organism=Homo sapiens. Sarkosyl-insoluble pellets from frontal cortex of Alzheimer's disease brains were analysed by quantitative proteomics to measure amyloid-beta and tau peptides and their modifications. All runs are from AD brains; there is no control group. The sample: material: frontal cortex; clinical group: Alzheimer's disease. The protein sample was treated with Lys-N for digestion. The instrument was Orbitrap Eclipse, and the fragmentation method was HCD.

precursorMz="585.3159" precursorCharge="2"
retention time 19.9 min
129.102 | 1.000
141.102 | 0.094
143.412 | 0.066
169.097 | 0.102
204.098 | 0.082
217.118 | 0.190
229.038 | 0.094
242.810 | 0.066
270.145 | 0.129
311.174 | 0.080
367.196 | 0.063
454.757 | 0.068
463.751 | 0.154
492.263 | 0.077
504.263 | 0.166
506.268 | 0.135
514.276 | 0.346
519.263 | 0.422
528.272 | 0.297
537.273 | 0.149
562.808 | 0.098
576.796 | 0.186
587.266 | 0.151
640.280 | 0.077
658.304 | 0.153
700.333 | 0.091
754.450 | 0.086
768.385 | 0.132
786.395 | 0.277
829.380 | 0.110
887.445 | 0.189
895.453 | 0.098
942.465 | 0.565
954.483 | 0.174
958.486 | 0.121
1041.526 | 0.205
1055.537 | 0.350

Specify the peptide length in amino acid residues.
10 residues in total.

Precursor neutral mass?
First m/z − 1.00728, then × 2: 1168.617 Da.

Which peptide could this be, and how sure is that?
KVLERQPDNA
Probability correct: 99%

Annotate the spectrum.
{"y8": 942.465, "y9": 1041.526, "precursor-17(2+)": 576.796, "y7": 829.380, "y6": 700.333, "b6": 754.450, "y2": 204.098}
Probably mixed in: KAEEEKAPATP/2 at m/z 585.80, with y2 217.118, b5 587.266, b7 786.395, b9 954.483, b10 1055.537